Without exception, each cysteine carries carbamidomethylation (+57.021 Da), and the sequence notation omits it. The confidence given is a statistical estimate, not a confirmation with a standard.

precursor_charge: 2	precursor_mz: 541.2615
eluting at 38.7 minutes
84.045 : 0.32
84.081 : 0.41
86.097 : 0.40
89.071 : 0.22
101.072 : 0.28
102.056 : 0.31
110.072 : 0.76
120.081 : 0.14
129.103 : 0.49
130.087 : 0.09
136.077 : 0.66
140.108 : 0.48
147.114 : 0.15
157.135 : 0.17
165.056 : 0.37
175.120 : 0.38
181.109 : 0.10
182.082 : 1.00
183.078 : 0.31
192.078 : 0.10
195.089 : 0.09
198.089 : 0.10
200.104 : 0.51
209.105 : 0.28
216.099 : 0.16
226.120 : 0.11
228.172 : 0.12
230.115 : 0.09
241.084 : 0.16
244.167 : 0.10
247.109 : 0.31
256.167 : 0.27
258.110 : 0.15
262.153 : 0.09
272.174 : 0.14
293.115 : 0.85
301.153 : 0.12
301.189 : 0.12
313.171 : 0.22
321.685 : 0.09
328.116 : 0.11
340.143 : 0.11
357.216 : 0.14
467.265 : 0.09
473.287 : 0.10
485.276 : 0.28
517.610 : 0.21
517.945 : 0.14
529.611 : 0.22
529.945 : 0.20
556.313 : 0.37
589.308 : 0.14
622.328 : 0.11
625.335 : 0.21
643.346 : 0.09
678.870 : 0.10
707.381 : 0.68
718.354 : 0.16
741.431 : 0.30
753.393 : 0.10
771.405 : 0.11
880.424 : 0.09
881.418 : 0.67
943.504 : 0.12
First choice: K[Propionyl]ATQASQEY - 60%; or [Propionyl]-KATQASQEY - 10%
Neutral mass: 1080.508 Da
Fragment ions (first sequence): 182.082 y1 +Y; 256.167 b2 +K[Propionyl]A; 357.216 b3 +T; 485.276 b4 +Q; 556.313 b5 +A; 643.346 b6 +S; 771.405 b7 +Q; 293.115 y2-H2O; 467.265 b4-H2O; 625.335 b6-H2O; 313.171 b6-H2O^2; 753.393 b7-H2O; 157.135 a1; 228.172 a2; 301.153 int(ATQ); 84.045 imm(E-H2O); 101.072 imm(Q); 102.056 imm(E); 136.077 imm(Y)

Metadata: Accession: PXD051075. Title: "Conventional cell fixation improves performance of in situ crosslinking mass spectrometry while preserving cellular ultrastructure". The study's record names Escherichia coli and Homo sapiens. Conditions of this sample: strain: A549; material: cells; treatment: no fixation; dose: 1 mM labeling reagent; time: 30 min labeling; medium: Ham's F-12K with 10% FBS. The enzyme used for digestion was trypsin. Instrument: Orbitrap Eclipse, HCD.